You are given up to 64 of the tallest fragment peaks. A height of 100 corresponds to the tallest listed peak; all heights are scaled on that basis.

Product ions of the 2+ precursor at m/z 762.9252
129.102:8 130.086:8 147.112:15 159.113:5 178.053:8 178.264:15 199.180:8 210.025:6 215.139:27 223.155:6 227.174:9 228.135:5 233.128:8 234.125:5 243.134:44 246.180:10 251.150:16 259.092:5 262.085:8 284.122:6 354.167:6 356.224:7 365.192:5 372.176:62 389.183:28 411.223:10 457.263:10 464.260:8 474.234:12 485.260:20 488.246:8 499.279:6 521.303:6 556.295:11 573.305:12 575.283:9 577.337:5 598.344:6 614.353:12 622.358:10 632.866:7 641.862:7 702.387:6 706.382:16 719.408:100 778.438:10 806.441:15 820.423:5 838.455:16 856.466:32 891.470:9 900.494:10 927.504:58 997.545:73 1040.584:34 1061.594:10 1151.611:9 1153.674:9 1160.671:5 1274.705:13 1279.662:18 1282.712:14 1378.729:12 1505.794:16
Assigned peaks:
147.11,y1
246.18,y2
521.30,y4
622.36,y5
719.41,y6
856.47,y7
927.50,y8
464.26,y8²⁺
1040.58,y9
1153.67,y10
577.34,y10²⁺
1282.71,y11
641.86,y11²⁺
706.38,y12²⁺
243.13,b2
372.18,b3
485.26,b4
598.34,b5
806.44,b7
1151.61,b10
1279.66,b11
1378.73,b12
129.10,y1-H2O
130.09,y1-NH3
702.39,y6-NH3
838.46,y7-H2O
354.17,b3-H2O
215.14,a2
457.26,a4
199.18,LL-CO internal
227.17,LL internal
228.14,QV internal
259.09,EE internal
474.23,PTFQ internal
573.31,PTFQV internal
Best match: LEELLAHPTFQVK (near certain, 99%)
Modified residues: none
Calculated monoisotopic mass: 1523.8348 Da
Error: +0.7 ppm
Intensity explained: 65%
Neutral mass: 1523.836 Da
Order not shown by the fragments: none

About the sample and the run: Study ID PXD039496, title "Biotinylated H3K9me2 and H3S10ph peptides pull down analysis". This one is from Mus musculus. Experimental condition: strain: EGFP-SSC cell line; material: spermatogonial stem cell lysate; treatment: H3S10ph peptide bait; time: 48 h differentiation co-culture; extract: biotin-streptavidin peptide pull-down, on-bead digest. Protein digestion was performed with trypsin. Run on Orbitrap Fusion Lumos. Fragment m/z values are singly charged equivalents where a charge could be assigned, and as recorded otherwise.